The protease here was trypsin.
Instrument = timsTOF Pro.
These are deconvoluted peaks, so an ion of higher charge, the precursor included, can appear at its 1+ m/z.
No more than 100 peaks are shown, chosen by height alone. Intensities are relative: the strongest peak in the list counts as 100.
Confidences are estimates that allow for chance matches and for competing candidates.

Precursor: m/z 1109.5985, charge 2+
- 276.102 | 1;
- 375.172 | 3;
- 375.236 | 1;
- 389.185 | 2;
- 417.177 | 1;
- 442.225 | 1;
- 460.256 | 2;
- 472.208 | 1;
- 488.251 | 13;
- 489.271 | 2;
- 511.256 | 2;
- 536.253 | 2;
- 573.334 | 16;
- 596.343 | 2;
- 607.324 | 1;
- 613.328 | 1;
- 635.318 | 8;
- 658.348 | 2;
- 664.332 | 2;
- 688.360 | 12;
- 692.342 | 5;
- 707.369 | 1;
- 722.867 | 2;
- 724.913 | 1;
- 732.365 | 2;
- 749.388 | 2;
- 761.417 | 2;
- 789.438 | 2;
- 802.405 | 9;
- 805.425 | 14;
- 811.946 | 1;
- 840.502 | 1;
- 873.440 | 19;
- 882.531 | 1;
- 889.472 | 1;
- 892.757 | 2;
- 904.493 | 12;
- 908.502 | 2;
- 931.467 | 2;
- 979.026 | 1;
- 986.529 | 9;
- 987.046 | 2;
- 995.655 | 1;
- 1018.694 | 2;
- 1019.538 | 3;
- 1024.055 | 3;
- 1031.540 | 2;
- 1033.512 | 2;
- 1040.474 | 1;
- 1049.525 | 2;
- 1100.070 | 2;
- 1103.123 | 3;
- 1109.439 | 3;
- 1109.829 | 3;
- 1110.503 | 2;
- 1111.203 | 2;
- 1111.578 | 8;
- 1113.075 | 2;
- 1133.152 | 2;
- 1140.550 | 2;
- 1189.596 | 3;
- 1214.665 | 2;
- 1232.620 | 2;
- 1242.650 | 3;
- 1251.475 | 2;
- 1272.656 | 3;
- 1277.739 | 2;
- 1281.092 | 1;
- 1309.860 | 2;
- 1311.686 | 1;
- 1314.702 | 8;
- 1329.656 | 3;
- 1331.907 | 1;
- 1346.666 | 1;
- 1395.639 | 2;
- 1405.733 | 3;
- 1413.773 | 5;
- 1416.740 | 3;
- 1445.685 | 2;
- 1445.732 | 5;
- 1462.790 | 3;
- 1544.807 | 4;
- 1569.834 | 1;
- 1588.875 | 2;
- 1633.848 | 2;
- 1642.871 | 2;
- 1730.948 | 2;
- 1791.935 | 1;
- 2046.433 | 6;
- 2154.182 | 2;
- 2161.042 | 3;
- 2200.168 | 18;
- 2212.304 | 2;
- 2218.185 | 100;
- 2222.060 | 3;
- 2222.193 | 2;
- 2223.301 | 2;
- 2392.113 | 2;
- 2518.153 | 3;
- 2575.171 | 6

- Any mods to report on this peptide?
  The answer is yes: oxidation on M2.

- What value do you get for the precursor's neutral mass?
  Take the m/z, subtract 1.00728, multiply what remains by 2, and you get 2217.182 Da.

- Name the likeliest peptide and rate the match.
  VM(ox)QLFGLVNTLLANDPTSLR [99%]

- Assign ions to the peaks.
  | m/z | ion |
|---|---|
| 375.172 | b(3)+ |
| 375.236 | y(3)+ |
| 389.185 | int M(ox)QL |
| 460.256 | a(4)+ |
| 488.251 | b(4)+ |
| 536.253 | int M(ox)QLF |
| 573.334 | y(5)+ |
| 607.324 | a(5)+ |
| 635.318 | b(5)+ |
| 688.360 | y(6)+ |
| 692.342 | b(6)+ |
| 802.405 | y(7)+ |
| 805.425 | b(7)+ |
| 840.502 | b(8)-CH4SO+ |
| 873.440 | y(8)+ |
| 904.493 | b(8)+ |
| 986.529 | y(9)+ |
| 1214.665 | b(11)-H2O+ |
| 1314.702 | y(12)+ |
| 1413.773 | y(13)+ |
| 1730.948 | y(16)+ |
| 2218.185 | precursor+ |

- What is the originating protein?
  Serine/threonine-protein kinase mTOR (Mtor, Q9JLN9), residues 2198 to 2217.

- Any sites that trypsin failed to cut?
  It has none.